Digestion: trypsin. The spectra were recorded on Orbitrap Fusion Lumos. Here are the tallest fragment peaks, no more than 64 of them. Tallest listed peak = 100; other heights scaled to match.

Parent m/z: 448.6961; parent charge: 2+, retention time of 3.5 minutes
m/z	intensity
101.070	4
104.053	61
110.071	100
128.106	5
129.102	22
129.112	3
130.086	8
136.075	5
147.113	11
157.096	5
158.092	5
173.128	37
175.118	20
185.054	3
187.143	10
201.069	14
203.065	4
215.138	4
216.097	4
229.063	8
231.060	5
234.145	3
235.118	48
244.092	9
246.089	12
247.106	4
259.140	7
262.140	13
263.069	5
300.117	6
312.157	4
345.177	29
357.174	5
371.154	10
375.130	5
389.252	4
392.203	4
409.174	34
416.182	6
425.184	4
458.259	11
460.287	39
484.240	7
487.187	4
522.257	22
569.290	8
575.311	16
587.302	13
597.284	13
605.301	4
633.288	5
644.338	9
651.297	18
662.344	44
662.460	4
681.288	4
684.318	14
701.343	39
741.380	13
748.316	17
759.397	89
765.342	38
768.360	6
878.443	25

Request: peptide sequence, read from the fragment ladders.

Since the precursor at m/z 448.6961 has charge 2+, its neutral mass is 895.378 Da.

The y series goes from the C-terminus, and its starting value is water plus a proton (19.018):
y1 147.113: +128.095 = K
y2 262.140: +115.027 = D
y3 409.174: +147.034 = M(+15.99)
y4 522.257: +113.083 = L/I
y5 651.297: +129.040 = E
y6 765.342: +114.045 = N
From: last y ion; to: whole peptide (MH+); difference: 131.04 = M

b series from the N-terminal end, starting value H+ (1.007):
b2 246.089: +245.082 = possibly M + N (order not shown)
b3 375.130: +129.041 = E

We match the spectrum to MNEIM[Oxidation]DK, calculated mass 895.378 Da. The masses do not tell L from I, so that choice is not read from the ladders.

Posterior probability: 0.99
Peak assignments: [(104.05, "imm M"), (129.10, "y1-18"), (130.09, "y1-17"), (147.11, "y1"), (229.06, "b2-17"), (246.09, "b2"), (262.14, "y2"), (345.18, "y3-64"), (357.17, "int(NEI)"), (375.13, "b3"), (409.17, "y3"), (458.26, "y4-64"), (522.26, "y4"), (587.30, "y5-64"), (633.29, "y5-18"), (651.30, "y5"), (701.34, "y6-64"), (748.32, "y6-17"), (765.34, "y6")]